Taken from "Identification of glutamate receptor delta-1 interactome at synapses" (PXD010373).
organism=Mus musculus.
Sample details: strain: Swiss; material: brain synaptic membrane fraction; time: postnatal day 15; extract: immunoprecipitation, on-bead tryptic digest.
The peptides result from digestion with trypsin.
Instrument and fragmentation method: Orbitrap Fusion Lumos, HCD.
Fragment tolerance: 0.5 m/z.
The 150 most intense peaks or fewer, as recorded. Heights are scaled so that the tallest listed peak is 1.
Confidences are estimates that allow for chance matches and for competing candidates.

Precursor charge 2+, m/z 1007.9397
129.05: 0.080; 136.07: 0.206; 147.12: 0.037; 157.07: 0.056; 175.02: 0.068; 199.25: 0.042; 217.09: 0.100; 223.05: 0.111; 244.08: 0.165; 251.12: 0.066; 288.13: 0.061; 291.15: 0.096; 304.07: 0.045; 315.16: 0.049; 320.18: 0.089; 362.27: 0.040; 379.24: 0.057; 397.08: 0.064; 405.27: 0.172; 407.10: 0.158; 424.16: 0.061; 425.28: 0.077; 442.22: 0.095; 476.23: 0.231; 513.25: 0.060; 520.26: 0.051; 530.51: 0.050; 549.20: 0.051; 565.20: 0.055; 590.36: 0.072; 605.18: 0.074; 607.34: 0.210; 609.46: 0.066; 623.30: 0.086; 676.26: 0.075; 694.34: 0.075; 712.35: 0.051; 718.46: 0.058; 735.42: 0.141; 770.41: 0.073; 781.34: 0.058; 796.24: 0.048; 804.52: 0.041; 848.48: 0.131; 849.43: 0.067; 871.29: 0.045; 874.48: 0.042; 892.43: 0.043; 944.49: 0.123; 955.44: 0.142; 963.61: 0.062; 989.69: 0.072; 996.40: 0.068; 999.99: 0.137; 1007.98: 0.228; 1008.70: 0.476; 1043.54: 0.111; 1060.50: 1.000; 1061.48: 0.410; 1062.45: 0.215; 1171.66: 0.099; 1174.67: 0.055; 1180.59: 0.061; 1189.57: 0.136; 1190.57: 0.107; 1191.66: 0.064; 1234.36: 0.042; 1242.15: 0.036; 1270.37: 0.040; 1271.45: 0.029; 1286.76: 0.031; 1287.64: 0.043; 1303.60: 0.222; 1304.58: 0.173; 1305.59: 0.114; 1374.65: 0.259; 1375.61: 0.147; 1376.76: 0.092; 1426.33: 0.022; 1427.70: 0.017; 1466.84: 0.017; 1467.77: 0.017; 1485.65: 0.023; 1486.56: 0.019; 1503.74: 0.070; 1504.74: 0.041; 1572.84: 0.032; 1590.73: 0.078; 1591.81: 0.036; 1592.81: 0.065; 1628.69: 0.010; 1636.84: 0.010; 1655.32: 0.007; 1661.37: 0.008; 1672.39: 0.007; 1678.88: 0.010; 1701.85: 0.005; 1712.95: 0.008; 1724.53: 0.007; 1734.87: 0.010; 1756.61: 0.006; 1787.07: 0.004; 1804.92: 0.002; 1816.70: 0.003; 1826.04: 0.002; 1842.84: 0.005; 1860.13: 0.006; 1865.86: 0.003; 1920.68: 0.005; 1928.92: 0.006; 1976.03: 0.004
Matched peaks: [(291.15, "y3+ +GSK"), (405.27, "y4+ +N"), (476.23, "y5+ +A"), (607.34, "y6+ +M"), (735.42, "y7+ +Q"), (848.48, "y8+ +L"), (963.61, "y9+ +D"), (1060.50, "y10+ +P"), (1189.57, "y11+ +E"), (1303.60, "y12+ +N"), (1374.65, "y13+ +A"), (1503.74, "y14+ +E"), (1590.73, "y15+ +S"), (175.02, "b2+ +SS"), (425.28, "b4+ +SY"), (712.35, "b7+ +SEA"), (955.44, "b9+ +NE"), (129.05, "y1-H2O+"), (217.09, "y2-NH3+"), (590.36, "y6-NH3+"), (1043.54, "y10-NH3+"), (1171.66, "y11-H2O+"), (1485.65, "y14-H2O+"), (1572.84, "y15-H2O+"), (157.07, "b2-H2O+"), (244.08, "b3-H2O+"), (407.10, "b4-H2O+"), (623.30, "b6-H2O+"), (694.34, "b7-H2O+"), (1592.81, "b15-H2O+"), (136.07, "Y immonium"), (849.43, "y8+ isotope"), (1061.48, "y10+ isotope"), (1190.57, "y11+ isotope"), (1304.58, "y12+ isotope"), (1375.61, "y13+ isotope"), (1486.56, "y14-H2O+ isotope"), (1504.74, "y14+ isotope"), (1591.81, "y15+ isotope")]
Rank 1: SSSYSEANEPDLQMANGSK
P(correct): 0.99
PTMs: none; Calculated monoisotopic mass: 2013.8586 Da; Explained intensity: 59%; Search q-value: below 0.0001; Residues whose order the peaks leave open: S3-Y4, G17-K19